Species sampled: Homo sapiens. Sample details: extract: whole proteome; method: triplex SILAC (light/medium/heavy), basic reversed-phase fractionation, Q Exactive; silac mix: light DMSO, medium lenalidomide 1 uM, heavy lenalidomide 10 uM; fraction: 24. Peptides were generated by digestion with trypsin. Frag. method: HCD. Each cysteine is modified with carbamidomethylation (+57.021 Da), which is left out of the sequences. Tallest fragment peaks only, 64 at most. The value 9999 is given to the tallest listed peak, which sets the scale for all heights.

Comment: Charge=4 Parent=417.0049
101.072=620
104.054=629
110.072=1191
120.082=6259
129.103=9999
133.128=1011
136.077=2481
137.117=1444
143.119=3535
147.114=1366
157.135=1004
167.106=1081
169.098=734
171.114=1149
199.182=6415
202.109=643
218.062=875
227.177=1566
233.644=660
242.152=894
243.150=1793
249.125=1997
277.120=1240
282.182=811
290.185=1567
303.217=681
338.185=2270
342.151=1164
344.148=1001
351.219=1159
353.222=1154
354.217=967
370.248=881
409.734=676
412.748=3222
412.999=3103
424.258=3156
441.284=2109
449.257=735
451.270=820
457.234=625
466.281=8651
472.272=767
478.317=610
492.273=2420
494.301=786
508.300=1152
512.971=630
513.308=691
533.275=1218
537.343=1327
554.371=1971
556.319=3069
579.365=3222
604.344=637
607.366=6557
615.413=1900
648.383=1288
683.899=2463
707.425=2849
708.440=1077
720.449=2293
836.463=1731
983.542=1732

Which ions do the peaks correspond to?
y1 +K at 147.114; y2 +R at 303.217; y3 +Y at 466.281; y3^2 at 233.644; y4 +I at 579.365; y4^2 at 290.185; y6 +GA at 707.425; y6^2 at 354.217; y7 +E at 836.463; y8 +F at 983.542; y8^2 at 492.273; y9^2 +K at 556.319; y11^2 +AI at 648.383; y12^2 +A at 683.899; y14^3 +GL at 512.971; b4 at 370.248; b5 +A at 441.284; b6 +I at 554.371; b10^2 at 508.300; y1-H2O at 129.103; y3-NH3 at 449.257; y7-H2O^2 at 409.734; y10-NH3^2 at 604.344; b2-NH3 at 169.098; b3-NH3 at 282.182; b4-NH3 at 353.222; b5-NH3 at 424.258; b6-NH3 at 537.343; p-NH3^4 at 412.748; internal-GL-CO at 143.119; internal-GL at 171.114; internal-GLA at 242.152; internal-FE-CO at 249.125; internal-FE at 277.120; Imm-F at 120.082; Imm-Y at 136.077; p-NH3^4+i at 412.999; y14^3+i at 513.308

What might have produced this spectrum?
KGLAAIKFEGAIYRK (prob. 0.99)

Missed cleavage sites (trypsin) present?
Missed cleavages: 3; C-terminal to K1, K7 and R14.

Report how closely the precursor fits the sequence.
Calculated m/z 417.0016 implies an error of +7.9 ppm.

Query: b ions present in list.
b4, b5, b6 and b10.

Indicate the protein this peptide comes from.
Trifunctional purine biosynthetic protein adenosine-3 (GART, P22102), residues 405 to 419.